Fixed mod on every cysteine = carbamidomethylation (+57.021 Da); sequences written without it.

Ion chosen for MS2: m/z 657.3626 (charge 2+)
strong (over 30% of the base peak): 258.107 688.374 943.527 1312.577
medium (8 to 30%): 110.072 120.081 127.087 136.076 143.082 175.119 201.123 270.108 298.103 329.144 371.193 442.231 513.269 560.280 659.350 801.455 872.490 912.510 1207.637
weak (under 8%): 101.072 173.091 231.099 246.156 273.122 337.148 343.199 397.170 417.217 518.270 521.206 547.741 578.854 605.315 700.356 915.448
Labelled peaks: 101.072 -> imm Q, 143.082 -> b2, 175.119 -> y1, 258.107 -> b3, 343.199 -> a4, 371.193 -> b4, 417.217 -> y3, 442.231 -> b5, 513.269 -> b6, 518.270 -> y4, 688.374 -> y6, 801.455 -> y7, 872.490 -> y8, 943.527 -> y9
Top hit: AADIAAIGITNQR, near certain
Formula: C55H96N18O19
Calculated mass: 1312.7099 Da
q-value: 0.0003

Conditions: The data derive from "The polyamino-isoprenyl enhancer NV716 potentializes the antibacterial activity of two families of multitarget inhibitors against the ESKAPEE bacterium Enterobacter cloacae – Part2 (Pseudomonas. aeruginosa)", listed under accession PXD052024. The sample was obtained from Pseudomonas aeruginosa BWHPSA046. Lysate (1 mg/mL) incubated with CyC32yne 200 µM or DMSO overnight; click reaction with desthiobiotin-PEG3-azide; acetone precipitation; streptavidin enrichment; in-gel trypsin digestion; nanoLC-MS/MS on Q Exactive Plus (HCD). The sample: strain: PAO1; material: total cell lysate; extract: streptavidin enrichment of desthiobiotin-clicked proteins. Digestion was done with trypsin. The mass spectrometer used for acquisition was Q Exactive Plus. Charge deconvolution was applied to those fragments whose charge was readable.